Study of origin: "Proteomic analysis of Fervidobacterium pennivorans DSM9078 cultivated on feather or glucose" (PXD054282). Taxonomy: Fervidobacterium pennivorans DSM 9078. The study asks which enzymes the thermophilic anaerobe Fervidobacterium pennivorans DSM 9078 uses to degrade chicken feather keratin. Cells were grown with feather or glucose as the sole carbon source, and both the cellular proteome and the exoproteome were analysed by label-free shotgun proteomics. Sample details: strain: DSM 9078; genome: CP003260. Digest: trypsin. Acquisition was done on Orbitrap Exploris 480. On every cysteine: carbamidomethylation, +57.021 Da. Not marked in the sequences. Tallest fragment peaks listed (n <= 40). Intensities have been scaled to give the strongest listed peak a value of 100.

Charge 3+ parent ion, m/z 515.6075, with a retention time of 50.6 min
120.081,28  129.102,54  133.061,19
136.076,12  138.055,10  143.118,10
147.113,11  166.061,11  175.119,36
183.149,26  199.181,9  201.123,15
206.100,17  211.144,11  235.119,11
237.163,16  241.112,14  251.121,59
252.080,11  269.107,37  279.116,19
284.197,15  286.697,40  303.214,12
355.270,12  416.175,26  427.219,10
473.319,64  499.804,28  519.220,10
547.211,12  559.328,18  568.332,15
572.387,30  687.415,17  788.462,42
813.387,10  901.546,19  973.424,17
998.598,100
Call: MFMHPLTDVGIKR - high
PTMs: none | Elemental formula: C69H113N19O17S2 | Calculated mass: 1543.8003 Da | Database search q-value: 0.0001 | Taxon: Fervidobacterium pennivorans | Measured neutral mass: 1543.801 Da | Order not fixed by the main ion series: M1-F2, G10-I11
Ion assignments: 175.12 = y1 | 303.21 = y2 | 473.32 = y4 | 237.16 = y4++ | 572.39 = y5 | 286.70 = y5++ | 687.42 = y6 | 788.46 = y7 | 901.55 = y8 | 998.60 = y9 | 499.80 = y9++ | 568.33 = y10++ | 279.12 = b2 | 547.21 = b4 | 973.42 = b8 | 559.33 = y10-H2O++ | 251.12 = a2 | 519.22 = a4 | 183.15 = internal PL-CO | 211.14 = internal PL | 235.12 = internal HP | 241.11 = internal MH-CO | 269.11 = internal MH | 416.18 = internal FMH | 427.22 = internal PLTD | 120.08 = immonium F